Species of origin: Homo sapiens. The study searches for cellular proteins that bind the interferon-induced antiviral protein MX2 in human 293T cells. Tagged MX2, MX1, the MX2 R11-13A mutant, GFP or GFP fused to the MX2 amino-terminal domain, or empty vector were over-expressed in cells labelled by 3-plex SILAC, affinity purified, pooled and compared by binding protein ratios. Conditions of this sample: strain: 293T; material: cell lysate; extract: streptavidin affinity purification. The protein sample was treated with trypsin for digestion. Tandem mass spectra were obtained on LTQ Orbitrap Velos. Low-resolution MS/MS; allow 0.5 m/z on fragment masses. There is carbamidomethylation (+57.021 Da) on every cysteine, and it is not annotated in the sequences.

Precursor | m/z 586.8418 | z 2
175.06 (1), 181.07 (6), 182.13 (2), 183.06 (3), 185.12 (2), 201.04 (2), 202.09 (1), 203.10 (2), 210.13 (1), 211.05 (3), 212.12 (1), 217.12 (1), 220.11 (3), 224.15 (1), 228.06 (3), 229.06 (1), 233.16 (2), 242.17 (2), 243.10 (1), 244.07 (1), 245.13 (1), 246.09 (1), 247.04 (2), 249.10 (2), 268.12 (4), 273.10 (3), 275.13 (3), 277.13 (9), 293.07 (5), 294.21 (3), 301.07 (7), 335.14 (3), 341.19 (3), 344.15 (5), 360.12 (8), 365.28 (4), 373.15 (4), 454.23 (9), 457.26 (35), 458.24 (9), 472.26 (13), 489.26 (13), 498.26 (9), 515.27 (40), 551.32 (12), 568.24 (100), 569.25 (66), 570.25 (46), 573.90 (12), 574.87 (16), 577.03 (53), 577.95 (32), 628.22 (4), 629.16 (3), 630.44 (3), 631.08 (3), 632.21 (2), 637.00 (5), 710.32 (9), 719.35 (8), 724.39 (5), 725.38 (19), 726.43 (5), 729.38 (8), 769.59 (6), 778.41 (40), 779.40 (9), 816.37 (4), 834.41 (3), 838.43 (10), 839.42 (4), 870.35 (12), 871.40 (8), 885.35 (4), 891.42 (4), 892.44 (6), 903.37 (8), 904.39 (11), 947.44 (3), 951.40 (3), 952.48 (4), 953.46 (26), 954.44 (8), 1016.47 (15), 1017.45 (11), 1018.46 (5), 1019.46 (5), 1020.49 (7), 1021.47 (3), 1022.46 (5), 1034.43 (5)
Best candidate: SK[+4.0251]DIFDQLAK[+4.0251]
How sure: low, 60%
Not ruled out: something else (low, 40%)
Measured neutral mass: 1171.669 Da
Annotation: 725.38 = y6 | 838.43 = y7 | 953.46 = y8 | 220.11 = b2 | 710.32 = b6 | 951.40 = b8 | 1022.46 = b9 | 203.10 = b2-NH3 | 726.43 = y6 isotope | 839.42 = y7 isotope | 954.44 = y8 isotope